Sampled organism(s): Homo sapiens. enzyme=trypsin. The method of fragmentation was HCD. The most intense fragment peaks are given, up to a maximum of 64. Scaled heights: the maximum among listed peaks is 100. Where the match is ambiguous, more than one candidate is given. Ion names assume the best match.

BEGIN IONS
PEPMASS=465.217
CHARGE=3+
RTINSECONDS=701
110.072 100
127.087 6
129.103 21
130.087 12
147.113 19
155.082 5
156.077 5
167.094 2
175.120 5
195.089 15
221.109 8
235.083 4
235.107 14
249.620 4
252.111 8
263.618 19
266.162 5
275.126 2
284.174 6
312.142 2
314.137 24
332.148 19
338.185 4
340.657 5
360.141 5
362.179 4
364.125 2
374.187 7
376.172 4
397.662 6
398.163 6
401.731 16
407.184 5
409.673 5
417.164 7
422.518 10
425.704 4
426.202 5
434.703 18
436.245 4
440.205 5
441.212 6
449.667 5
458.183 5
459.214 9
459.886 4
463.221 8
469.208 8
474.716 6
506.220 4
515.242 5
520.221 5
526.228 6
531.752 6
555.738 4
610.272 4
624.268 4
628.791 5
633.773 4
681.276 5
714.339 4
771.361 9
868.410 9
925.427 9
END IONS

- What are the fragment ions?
  147.113 y1; 284.174 y2; 515.242 y4; 714.339 y6; 771.361 y7; 868.410 y8; 925.427 y9; 463.221 y9++; 531.752 y10++; 628.791 y12++; 195.089 b2; 332.148 b3; 469.208 b4; 235.107 b4++; 526.228 b5; 263.618 b5++; 312.142 b6++; 340.657 b7++; 376.172 b8++; 440.205 b9++; 520.221 b10++; 555.738 b11++; 624.268 b12++; 129.103 y1-H2O; 130.087 y1-NH3; 266.162 y2-H2O; 338.185 y3-NH3; 426.202 y8-NH3++; 314.137 b3-H2O; 167.094 a2; 441.212 a4; 459.214 prec-H2O+++; 127.087 int GP-CO; 155.082 int GP; 275.126 int HH; 110.072 immonium H

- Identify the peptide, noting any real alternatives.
  1) HGHHGPGAQC[Carbamidomethyl]AHK	secure, 99%

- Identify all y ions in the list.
  y1, y2, y4, y6, y7, y8, y9, y10 and y12.

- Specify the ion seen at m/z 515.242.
  mz=515.242; ion=y4; description=the last 4 residues (CAHK), charge 1+

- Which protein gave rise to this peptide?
  Dolichyl-diphosphooligosaccharide--protein glycosyltransferase subunit STT3B (STT3B, Q8TCJ2), residues 31 to 43.

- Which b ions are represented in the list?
  b2, b3, b4, b5, b6, b7, b8, b9, b10, b11 and b12.